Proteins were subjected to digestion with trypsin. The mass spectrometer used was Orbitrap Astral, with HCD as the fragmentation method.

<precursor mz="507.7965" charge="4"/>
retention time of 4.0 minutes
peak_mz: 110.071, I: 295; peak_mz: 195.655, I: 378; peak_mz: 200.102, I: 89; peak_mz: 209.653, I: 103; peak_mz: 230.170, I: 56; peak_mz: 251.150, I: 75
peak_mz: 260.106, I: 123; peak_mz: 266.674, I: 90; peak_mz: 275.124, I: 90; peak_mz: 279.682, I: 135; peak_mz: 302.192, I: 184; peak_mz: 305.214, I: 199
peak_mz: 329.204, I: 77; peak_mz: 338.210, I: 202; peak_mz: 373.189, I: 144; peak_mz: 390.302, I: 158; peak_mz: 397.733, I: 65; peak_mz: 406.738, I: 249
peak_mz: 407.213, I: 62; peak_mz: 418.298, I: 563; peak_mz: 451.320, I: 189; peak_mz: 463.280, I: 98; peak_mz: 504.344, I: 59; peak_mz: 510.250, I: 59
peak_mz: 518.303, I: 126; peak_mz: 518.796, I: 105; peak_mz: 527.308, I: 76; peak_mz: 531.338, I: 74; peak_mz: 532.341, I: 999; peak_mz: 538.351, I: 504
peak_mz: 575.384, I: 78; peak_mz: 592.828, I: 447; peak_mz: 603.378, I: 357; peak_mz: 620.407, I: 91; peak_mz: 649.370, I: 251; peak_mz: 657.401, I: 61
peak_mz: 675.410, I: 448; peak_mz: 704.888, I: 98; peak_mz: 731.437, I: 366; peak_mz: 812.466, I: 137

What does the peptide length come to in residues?
12 amino acid residues.

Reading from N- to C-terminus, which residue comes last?
Lysine, i.e. K.

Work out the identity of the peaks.
110.071 → immonium H
200.102 → int(AQ)
251.150 → int(LH)
260.106 → int(MQ)
275.124 → int(HH)
305.214 → whole tag
329.204 → y3-H2O^2
338.210 → y3^2
373.189 → int(QIM)
390.302 → a1
397.733 → y4-H2O^2
406.738 → y4^2
418.298 → b1
451.320 → y1
463.280 → y5^2
504.344 → a2
510.250 → int(MQLH)
518.303 → y6-H2O^2
518.796 → y6-NH3^2
527.308 → y6^2
532.341 → b2
538.351 → y2
575.384 → a3
592.828 → y7^2
603.378 → b3
649.370 → y8^2
657.401 → y3-H2O
675.410 → y3
704.888 → y9-NH3^2
731.437 → b4
812.466 → y4

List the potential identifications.
1. [TMTpro]-INAQIMQLHHSK[TMTpro] (confidence 0.99)

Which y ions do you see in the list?
y1, y2, y3, y4, y5, y6, y7 and y8.

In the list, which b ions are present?
b1, b2, b3 and b4.

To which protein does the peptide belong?
Superoxide dismutase [Mn], mitochondrial (SOD2, P04179), residues 42 to 53.

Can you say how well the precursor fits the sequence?
From the calculated m/z, 507.7972, an error of -1.3 ppm follows.